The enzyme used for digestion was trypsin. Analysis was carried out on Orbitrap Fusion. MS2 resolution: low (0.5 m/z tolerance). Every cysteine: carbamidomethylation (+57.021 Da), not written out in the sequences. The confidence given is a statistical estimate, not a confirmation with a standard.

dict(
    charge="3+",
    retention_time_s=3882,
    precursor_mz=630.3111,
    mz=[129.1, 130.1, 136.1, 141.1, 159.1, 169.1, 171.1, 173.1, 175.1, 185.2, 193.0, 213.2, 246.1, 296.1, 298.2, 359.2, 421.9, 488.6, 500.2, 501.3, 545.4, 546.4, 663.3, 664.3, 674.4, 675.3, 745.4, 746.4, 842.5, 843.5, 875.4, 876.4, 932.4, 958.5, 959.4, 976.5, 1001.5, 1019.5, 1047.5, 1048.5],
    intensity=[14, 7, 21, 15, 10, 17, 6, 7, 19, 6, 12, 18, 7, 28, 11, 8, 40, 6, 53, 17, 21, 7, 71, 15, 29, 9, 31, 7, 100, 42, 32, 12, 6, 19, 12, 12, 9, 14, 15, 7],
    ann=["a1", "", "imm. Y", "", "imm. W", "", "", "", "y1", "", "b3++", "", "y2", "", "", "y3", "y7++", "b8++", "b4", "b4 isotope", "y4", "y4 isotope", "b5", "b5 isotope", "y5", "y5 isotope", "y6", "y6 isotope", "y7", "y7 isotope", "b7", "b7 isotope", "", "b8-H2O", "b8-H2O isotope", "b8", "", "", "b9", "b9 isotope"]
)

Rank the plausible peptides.
RVEDYPDTAPAEWLAR
Est. probability: 0.99